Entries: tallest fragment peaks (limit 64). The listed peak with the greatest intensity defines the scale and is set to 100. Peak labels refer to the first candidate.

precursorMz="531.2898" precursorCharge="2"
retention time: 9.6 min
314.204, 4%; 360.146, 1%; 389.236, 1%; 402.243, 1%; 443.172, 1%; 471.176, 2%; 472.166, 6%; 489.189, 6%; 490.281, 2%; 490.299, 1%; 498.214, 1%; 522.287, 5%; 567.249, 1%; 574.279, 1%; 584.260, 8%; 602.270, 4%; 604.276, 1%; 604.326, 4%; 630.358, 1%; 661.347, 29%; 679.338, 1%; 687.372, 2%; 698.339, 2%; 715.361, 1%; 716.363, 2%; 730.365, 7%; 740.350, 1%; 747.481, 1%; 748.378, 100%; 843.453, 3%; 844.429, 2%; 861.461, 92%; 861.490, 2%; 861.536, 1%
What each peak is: 389.236 [y3] | 490.281 [y4] | 604.326 [y5] | 661.347 [y6] | 748.378 [y7] | 861.461 [y8] | 314.204 [b3] | 730.365 [y7-H2O] | 843.453 [y8-H2O] | 844.429 [y8-NH3] | 522.287 [p-H2O 2+] | 360.146 [internal SGNT]
Possible identities:
1) SLLSGNTELK: 0.99
Mods: none
Chemical formula: C45H80N12O17
Calculated monoisotopic mass: 1060.5764 Da
Mass error: -10.7 ppm
Share of listed intensity explained: 83%
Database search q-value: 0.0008
Order not shown by the fragments: S1-L2, E8-K10

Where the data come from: The proteins were cleaved with trypsin. Acquired on timsTOF Pro with CID.